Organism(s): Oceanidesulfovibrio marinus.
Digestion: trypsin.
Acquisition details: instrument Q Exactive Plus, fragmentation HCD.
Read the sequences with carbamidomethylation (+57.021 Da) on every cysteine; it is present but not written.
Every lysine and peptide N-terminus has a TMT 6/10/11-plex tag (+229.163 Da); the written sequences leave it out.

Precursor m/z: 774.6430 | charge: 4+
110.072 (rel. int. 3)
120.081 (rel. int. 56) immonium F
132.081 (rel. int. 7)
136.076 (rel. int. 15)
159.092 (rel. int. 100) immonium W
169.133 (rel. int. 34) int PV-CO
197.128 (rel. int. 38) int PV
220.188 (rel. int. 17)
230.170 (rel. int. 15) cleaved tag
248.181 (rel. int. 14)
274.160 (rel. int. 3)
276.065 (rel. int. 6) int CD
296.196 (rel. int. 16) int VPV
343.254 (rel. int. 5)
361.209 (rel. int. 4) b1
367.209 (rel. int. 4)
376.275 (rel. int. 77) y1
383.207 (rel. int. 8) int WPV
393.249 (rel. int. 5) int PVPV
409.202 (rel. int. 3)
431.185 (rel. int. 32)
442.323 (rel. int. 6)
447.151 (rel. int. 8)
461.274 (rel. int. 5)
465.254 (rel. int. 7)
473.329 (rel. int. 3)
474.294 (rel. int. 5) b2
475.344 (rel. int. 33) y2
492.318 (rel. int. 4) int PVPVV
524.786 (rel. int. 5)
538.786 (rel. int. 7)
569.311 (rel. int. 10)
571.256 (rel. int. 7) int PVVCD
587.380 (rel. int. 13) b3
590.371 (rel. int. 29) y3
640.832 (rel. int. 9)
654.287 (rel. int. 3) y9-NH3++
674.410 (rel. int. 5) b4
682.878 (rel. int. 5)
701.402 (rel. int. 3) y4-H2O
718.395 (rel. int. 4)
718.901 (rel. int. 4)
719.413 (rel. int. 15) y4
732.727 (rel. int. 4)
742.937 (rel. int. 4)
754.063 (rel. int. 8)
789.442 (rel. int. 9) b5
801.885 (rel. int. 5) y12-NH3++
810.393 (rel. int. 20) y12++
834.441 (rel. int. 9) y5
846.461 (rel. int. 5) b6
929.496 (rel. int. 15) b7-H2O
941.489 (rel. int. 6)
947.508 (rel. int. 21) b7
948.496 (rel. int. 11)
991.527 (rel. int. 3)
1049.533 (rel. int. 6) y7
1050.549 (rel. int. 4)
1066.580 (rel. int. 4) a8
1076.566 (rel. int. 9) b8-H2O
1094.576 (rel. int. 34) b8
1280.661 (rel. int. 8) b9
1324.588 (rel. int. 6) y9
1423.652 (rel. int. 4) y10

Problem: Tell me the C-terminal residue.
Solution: Lysine, written K.

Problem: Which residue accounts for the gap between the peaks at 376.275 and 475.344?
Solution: Spacing 99.069 -> valine (V), residue mass 99.068.

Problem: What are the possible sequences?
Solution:
1. MLLSDGTFWPVPVVCDTNDEDVK (0.99)

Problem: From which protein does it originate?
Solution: sulfate adenylyltransferase (sat, A0A6P1ZKR7), residues 73 to 95.

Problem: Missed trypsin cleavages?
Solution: The peptide contains none.

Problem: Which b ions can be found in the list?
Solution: b1, b2, b3, b4, b5, b6, b7, b8 and b9.

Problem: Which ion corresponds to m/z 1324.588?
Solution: It is y9 at m/z 1324.588: the last 9 residues (CDTNDEDVK), charge 1+.